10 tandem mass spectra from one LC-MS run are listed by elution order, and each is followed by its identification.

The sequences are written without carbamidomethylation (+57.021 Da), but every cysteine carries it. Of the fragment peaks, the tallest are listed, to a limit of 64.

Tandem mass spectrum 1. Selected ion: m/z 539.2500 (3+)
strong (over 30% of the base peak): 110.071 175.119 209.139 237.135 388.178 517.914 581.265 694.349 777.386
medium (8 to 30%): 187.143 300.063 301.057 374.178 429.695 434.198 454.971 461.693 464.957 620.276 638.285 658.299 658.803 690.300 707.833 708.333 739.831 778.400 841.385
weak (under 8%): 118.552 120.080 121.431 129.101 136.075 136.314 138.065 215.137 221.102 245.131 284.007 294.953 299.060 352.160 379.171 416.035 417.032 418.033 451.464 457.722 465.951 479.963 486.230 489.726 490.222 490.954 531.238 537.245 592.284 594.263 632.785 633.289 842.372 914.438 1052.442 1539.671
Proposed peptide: HVDGQTHM(ox)LFGSDR
Est. probability: 99%
Alternatives: -
Formula: C67H102N22O23S
Protein match: Glutathione S-transferase kappa 1 (GSTK1, Q9Y2Q3)
Observed mass: 1614.728 Da
Order taken from the database: G4-Q5, S12-D13
Interpreted peaks: y1 175.119; y4 434.198; y5 581.265; y6 694.349; y7 841.385; y8^2 489.726; y11^2 632.785; y12^2 690.300; y13^2 739.831; b2 237.135; b3 352.160; b5 537.245; b6 638.285; b7^2 388.178; b8^2 461.693; b11^2 620.276; y7-CH4SO 777.386; y8-CH4SO 914.438; y8-CH4SO^2 457.722; y9-H2O^2 531.238; y12-CH4SO^2 658.299; y13-CH4SO^2 707.833; b7-H2O^2 379.171; a2 209.139; p-CH4SO^3 517.914; imm. H 110.071; imm. F 120.080; y11^2+i 633.289; y12-CH4SO^2+i 658.803; y13-CH4SO^2+i 708.333

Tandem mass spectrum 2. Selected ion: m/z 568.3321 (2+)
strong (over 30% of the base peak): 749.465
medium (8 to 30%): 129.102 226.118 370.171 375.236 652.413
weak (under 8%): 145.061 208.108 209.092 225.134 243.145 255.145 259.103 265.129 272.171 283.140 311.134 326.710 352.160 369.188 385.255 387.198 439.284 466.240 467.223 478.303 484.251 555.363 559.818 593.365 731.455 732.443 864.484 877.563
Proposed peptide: SGNKPPGLLPR
Est. probability: 99%
Alternatives: -
Formula: C50H86N16O14
Protein match: Glutathione S-transferase kappa 1 (GSTK1, Q9Y2Q3)
Observed mass: 1134.650 Da
Order taken from the database: S1-G2, G7-L8, P10-R11
Interpreted peaks: y2 272.171; y3 385.255; y5 555.363; y6 652.413; y6^2 326.710; y7 749.465; y7^2 375.236; y8 877.563; y8^2 439.284; b2 145.061; b3 259.103; b4 387.198; b5 484.251; y2-NH3 255.145; y7-NH3 732.443; b4-H2O 369.188; b4-NH3 370.171; b5-H2O 466.240; b5-NH3 467.223; p-NH3^2 559.818; int(NK) 243.145; int(PPGLL) 478.303

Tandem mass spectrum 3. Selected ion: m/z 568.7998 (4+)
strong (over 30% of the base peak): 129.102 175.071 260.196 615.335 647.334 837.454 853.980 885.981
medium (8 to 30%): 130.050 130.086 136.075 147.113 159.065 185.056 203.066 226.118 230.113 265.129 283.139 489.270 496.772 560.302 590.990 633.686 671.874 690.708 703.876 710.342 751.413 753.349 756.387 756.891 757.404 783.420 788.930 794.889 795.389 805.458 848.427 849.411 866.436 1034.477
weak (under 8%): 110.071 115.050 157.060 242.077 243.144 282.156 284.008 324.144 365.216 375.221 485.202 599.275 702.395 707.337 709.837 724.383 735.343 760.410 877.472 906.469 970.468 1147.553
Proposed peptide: DSGNKPPGLLPRKGLYM(ox)ANDL
Est. probability: 90%
Alternatives: -
Formula: C99H162N28O31S
Protein match: Glutathione S-transferase kappa 1 (GSTK1, Q9Y2Q3)
Observed mass: 2271.170 Da
Order taken from the database: D1-S2, G3-N4, P11-L21
Interpreted peaks: y11^2 647.334; y12^2 703.876; y13^2 760.410; y14^2 788.930; y15^2 837.454; y16^2 885.981; y16^3 590.990; y17^3 633.686; y19^3 690.708; b2 203.066; b6 599.275; b8 753.349; b9 866.436; y11-CH4SO^2 615.335; y12-CH4SO^2 671.874; y13-H2O^2 751.413; y15-CH4SO^2 805.458; y16-CH4SO^2 853.980; y16-NH3^2 877.472; b2-H2O 185.056; b3-H2O 242.077; b5-NH3 485.202; b8-H2O 735.343; b9-H2O 848.427; b9-NH3 849.411; a2 175.071; int(NK) 243.144; int(PPGL) 365.216; imm. Y 136.075

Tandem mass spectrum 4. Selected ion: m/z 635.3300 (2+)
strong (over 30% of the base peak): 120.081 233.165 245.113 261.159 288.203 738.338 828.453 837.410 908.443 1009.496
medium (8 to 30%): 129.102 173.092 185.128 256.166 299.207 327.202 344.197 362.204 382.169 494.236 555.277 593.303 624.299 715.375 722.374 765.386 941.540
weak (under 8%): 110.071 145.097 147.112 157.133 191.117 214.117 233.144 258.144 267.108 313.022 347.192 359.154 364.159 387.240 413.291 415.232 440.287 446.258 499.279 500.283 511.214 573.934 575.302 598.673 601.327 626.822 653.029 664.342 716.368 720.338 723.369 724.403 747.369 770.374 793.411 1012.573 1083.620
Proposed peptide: FLTAVNLEHPE
Est. probability: 99%
Alternatives: -
Formula: C58H88N14O18
Protein match: Glutathione S-transferase kappa 1 (GSTK1, Q9Y2Q3)
Observed mass: 1268.645 Da
Order taken from the database: F1-L2, P10-E11
Interpreted peaks: y2 245.113; y3 382.169; y4 511.214; y5 624.299; y6 738.338; y7 837.410; y8 908.443; y9 1009.496; b2 261.159; b3 362.204; y3-H2O 364.159; y6-H2O 720.338; b3-H2O 344.197; b4-H2O 415.232; a2 233.165; p-NH3^2 626.822; int(TA-CO) 145.097; int(TA) 173.092; int(VN) 214.117; int(EH) 267.108; int(VNL) 327.202; int(NLEH) 494.236; imm. H 110.071; imm. F 120.081

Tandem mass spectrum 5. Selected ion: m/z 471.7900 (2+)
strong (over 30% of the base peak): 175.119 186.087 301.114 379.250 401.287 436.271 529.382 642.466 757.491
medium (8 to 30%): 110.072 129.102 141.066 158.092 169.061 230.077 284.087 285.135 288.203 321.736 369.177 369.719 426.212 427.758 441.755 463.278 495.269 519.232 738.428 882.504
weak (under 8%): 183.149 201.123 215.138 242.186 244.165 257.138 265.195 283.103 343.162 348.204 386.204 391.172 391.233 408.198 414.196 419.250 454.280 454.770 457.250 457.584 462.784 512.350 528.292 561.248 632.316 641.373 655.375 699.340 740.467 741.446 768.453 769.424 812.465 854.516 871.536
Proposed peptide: ANDLKLLR
Est. probability: 99%
Alternatives: -
Formula: C41H75N13O12
Protein match: Glutathione S-transferase kappa 1 (GSTK1, Q9Y2Q3)
Observed mass: 941.565 Da
Order taken from the database: none
Interpreted peaks: y1 175.119; y2 288.203; y3 401.287; y4 529.382; y4^2 265.195; y5 642.466; y5^2 321.736; y6 757.491; y6^2 379.250; y7 871.536; y7^2 436.271; b2 186.087; b3 301.114; b4 414.196; b6 655.375; b7 768.453; y4-NH3 512.350; y6-NH3 740.467; y7-NH3 854.516; y7-NH3^2 427.758; b2-NH3 169.061; b3-H2O 283.103; b3-NH3 284.087; a2 158.092; a4 386.204; p-H2O^2 462.784; p-NH3^2 463.278; int(ND) 230.077; int(LK) 242.186; int(NDL) 343.162

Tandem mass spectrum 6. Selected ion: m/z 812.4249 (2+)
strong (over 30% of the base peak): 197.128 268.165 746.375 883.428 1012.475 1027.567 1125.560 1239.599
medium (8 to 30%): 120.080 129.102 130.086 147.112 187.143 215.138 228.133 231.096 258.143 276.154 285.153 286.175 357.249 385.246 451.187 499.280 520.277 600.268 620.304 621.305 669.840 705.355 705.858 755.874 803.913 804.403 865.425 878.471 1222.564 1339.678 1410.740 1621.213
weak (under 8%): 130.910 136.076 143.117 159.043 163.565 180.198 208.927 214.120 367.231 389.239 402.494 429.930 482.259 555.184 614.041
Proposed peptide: LTAVNLEHPEMLEK
Est. probability: 99%
Alternatives: -
Formula: C71H118N18O23S
Protein match: Glutathione S-transferase kappa 1 (GSTK1, Q9Y2Q3)
Observed mass: 1622.835 Da
Order taken from the database: P9-E10
Interpreted peaks: y1 147.112; y2 276.154; y3 389.239; y4 520.277; y6 746.375; y7 883.428; y8 1012.475; y9 1125.560; y10 1239.599; y10^2 620.304; y11^2 669.840; y12^2 705.355; y13^2 755.874; b2 215.138; b3 286.175; b4 385.246; b5 499.280; b8 878.471; y1-H2O 129.102; y1-NH3 130.086; y2-H2O 258.143; y7-H2O 865.425; y10-NH3 1222.564; b2-H2O 197.128; b3-H2O 268.165; b4-H2O 367.231; b5-NH3 482.259; a2 187.143; a4 357.249; p-NH3^2 803.913; int(VN) 214.120; int(NL) 228.133; int(AVN) 285.153; int(PEMLE) 600.268; y12^2+i 705.858

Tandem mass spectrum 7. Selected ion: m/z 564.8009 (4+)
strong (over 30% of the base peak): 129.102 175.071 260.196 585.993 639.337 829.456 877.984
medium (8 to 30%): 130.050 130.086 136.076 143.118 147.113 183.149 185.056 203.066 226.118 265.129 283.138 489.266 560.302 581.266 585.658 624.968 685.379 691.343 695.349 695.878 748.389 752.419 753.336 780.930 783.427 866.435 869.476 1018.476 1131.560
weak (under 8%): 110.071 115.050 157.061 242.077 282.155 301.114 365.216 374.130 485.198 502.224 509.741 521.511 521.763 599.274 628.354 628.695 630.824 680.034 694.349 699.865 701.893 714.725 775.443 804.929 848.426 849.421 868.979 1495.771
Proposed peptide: DSGNKPPGLLPRKGLYMANDL
Est. probability: 90%
Alternatives: -
Formula: C99H162N28O30S
Protein match: Glutathione S-transferase kappa 1 (GSTK1, Q9Y2Q3)
Observed mass: 2255.174 Da
Order taken from the database: D1-S2, G3-N4, P11-L21
Interpreted peaks: y11^2 639.337; y12^2 695.878; y13^2 752.419; y14^2 780.930; y15^2 829.456; y16^2 877.984; y16^3 585.658; y17^3 628.354; y19^3 685.379; b2 203.066; b4 374.130; b5 502.224; b6 599.274; b9 866.435; y11-NH3^2 630.824; y16-H2O^2 868.979; y16-NH3^2 869.476; b2-H2O 185.056; b3-H2O 242.077; b5-NH3 485.198; b6-H2O 581.266; b9-H2O 848.426; a2 175.071; p-H2O^4 560.302; int(AND) 301.114; int(PPGL) 365.216; imm. Y 136.076; y16^3+i 585.993

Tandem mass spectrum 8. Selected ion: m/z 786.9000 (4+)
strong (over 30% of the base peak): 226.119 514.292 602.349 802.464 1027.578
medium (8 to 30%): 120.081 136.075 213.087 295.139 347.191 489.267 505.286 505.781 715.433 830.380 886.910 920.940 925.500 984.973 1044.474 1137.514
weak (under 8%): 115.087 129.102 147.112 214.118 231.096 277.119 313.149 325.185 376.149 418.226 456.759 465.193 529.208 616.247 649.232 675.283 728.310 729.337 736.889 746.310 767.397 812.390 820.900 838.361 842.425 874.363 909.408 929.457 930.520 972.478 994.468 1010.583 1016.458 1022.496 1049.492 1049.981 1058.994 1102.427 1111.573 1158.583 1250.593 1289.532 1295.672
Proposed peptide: RELWM(ox)RVWSRNEDITEPQSILAAAEK
Est. probability: 90%
Alternatives: -
Formula: C137H218N40O43S
Protein match: Glutathione S-transferase kappa 1 (GSTK1, Q9Y2Q3)
Observed mass: 3143.571 Da
Order taken from the database: R1-E16, A24-E25
Interpreted peaks: y1 147.112; y3 347.191; y4 418.226; y5 489.267; y6 602.349; y7 715.433; y8 802.464; y9 930.520; y10 1027.578; y10^2 514.292; y1-H2O 129.102; y9-H2O^2 456.759; y10-H2O^2 505.286; y10-NH3^2 505.781; int(TE-H2O) 213.087; int(AAA) 214.118; int(PQ) 226.119; int(TE) 231.096; int(PQS-H2O) 295.139; int(PQS) 313.149

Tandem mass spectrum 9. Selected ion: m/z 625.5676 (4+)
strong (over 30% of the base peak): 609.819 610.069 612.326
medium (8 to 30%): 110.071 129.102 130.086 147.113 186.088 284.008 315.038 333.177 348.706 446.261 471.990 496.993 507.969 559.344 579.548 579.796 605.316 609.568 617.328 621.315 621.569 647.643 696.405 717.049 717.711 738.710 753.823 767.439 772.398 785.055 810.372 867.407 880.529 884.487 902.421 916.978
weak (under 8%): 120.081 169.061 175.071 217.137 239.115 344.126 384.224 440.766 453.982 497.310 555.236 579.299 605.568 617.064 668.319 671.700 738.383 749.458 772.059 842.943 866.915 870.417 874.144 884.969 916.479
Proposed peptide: GQTHMLFGSDRM(ox)ELLAHLLGEK
Est. probability: 99%
Alternatives: -
Formula: C108H175N31O33S2
Protein match: Glutathione S-transferase kappa 1 (GSTK1, Q9Y2Q3)
Observed mass: 2498.241 Da
Order taken from the database: G1-Q2, H4-M5, G8-E13, G20-E21
Interpreted peaks: y1 147.113; y3 333.177; y4 446.261; y5 559.344; y6 696.405; y6^2 348.706; y7 767.439; y7^2 384.224; y8 880.529; y8^2 440.766; y9^2 497.310; y15^2 842.943; y16^2 916.479; y19^3 738.383; y20^3 772.059; y20^4 579.299; b2 186.088; b5 555.236; b6 668.319; b13^2 753.823; b14^2 810.372; b15^2 866.915; b16^2 902.421; b17^3 647.643; b21^3 785.055; y1-H2O 129.102; y1-NH3 130.086; b2-NH3 169.061; p-CH4SO^4 609.568; p-NH3^4 621.315; int(TH) 239.115; imm. H 110.071; imm. F 120.081; y20^4+i 579.548; y20^4+2i 579.796; p-CH4SO^4+i 609.819; p-CH4SO^4+2i 610.069; p-NH3^4+i 621.569; y16^2+i 916.978

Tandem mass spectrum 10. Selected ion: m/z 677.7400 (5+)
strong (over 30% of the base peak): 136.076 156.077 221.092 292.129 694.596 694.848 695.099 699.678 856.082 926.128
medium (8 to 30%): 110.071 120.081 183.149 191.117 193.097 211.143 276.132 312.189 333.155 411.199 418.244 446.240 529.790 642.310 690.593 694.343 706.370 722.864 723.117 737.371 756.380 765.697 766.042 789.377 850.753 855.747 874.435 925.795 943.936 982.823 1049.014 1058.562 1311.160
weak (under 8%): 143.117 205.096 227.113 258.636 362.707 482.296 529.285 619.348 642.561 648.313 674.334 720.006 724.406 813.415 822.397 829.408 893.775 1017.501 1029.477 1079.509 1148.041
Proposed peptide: YGAFGLPITVAHVDGQTHMLFGSDRMELLAH with an M+1 precursor
Est. probability: 90%
Alternatives: -
Formula: C152H231N41O43S2
Protein match: Glutathione S-transferase kappa 1 (GSTK1, Q9Y2Q3)
Observed mass: 3383.664 Da (M+1 peak)
Order taken from the database: Y1-G2, F4-L6, P7-I8, T9-V13, G15-M19, L20-L29
Interpreted peaks: y1 156.077; y2 227.113; y12^2 694.848; y17^3 648.313; y18^2 1029.477; y23^3 855.747; y25^3 925.795; b2 221.092; b3 292.129; a2 193.097; int(LP-CO) 183.149; int(FG) 205.096; int(LP) 211.143; int(GAF) 276.132; int(PIT) 312.189; int(GAFG) 333.155; int(PITVA) 482.296; imm. H 110.071; imm. F 120.081; imm. Y 136.076; y23^3+i 856.082; y25^3+i 926.128

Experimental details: The analysed material came from Homo sapiens. Precursor fragmentation: HCD.